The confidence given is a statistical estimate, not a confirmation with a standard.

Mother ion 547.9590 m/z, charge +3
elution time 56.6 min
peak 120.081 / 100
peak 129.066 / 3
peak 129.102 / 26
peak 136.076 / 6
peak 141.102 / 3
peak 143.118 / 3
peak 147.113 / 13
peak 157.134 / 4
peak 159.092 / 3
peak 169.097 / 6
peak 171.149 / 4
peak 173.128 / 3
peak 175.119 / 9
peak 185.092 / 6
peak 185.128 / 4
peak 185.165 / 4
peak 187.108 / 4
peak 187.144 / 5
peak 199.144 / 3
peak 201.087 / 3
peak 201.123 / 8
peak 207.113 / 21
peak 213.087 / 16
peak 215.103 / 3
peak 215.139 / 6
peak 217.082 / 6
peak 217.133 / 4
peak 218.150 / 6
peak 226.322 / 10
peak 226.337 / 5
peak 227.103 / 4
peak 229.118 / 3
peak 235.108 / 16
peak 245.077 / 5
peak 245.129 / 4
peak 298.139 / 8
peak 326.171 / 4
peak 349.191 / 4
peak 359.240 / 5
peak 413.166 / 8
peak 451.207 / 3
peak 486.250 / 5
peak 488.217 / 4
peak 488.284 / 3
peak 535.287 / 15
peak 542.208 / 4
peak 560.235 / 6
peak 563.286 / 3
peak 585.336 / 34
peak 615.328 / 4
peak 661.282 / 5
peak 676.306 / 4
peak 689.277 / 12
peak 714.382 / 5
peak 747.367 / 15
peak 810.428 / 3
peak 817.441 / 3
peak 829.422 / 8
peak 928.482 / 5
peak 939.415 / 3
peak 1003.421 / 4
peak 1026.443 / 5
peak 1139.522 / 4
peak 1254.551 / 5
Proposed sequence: NKVC(+57.02)LVDVEPEALR
Match confidence: 0.99
Other possibilities: none
Modified residues: carbamidomethylation on C4; Chemical formula: C70H120N20O23S; Calculated mass: 1640.8556 Da; Explained intensity: 14%; Cleavages seen: 7 of 13; Protein match: MAGUK p55 subfamily member 3 (Mpp3, O88954); Species: Rattus norvegicus; Residues whose order the peaks leave open: N1-L5, V6-D7, A12-L13
Assigned peaks:
175.119 → y1
349.191 → b6-NH3^2+
359.240 → y3
488.284 → y4
585.336 → y5
615.328 → b5
714.382 → y6
829.422 → b7

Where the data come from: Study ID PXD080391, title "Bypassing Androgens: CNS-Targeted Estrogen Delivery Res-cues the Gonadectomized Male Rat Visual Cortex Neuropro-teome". The sample was prepared from Rattus norvegicus. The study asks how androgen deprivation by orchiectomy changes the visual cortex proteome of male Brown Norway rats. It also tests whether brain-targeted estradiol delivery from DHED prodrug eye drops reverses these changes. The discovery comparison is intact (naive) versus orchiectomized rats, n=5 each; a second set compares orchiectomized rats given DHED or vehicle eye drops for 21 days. Sample conditions: strain: Brown Norway; material: visual cortex. The digest was prepared with trypsin. Acquisition was done on Orbitrap Exploris 480.